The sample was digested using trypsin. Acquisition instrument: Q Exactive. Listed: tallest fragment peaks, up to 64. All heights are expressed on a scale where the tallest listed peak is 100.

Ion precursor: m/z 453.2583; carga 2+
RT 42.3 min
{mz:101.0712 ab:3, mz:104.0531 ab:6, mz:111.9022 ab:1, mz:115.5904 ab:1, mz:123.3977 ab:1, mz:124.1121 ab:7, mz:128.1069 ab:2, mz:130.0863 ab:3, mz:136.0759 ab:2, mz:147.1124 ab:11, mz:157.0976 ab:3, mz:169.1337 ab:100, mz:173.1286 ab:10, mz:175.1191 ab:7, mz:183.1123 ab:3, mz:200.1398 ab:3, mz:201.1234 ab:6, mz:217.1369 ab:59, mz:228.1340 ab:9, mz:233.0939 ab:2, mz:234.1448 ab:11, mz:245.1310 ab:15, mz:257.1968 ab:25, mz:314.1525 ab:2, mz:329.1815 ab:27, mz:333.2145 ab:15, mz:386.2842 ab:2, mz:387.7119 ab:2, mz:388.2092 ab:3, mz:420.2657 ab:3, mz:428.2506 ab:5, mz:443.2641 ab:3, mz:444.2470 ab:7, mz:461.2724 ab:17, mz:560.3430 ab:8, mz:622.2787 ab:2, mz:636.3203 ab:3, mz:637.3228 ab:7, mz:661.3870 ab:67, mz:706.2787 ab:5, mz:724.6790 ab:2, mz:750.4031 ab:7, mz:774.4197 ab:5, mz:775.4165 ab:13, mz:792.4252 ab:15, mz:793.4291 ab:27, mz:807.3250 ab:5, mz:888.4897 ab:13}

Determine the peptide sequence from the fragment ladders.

Precursor: m/z 453.2583; charge: 2+; neutral mass: 904.502 Da.

Series: y; read from: C-terminus; start: water plus a proton (19.018):
y1 147.1124: +128.0946 = K
y2 234.1448: +87.0324 = S
y3 333.2145: +99.0697 = V
y4 461.2724: +128.0579 = Q
y5 560.3430: +99.0706 = V
y6 661.3870: +101.0440 = T
y7 792.4252: +131.0382 = M
MH+ minus the last y ion: 113.08 = L/I

The peptide comes out as LMTVQVSK, calculated mass 904.505 Da. Note that the steps do not separate L from I.

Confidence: confident
Fragment ions: imm. Q 101.07; imm. M 104.05; y1-NH3 130.09; y1 147.11; internal TV-CO 173.13; internal TV-H2O 183.11; internal VQ-CO 200.14; internal TV 201.12; a2 217.14; internal VQ 228.13; internal MT 233.09; y2 234.14; b2 245.13; internal TVQ 329.18; y3 333.21; y7-H2O²⁺ 387.71; y7-NH3²⁺ 388.21; internal TVQV 428.25; y4-H2O 443.26; precursor-H2O²⁺ 444.25; y4 461.27; y5 560.34; y6 661.39; y7-H2O 774.42; y7 792.43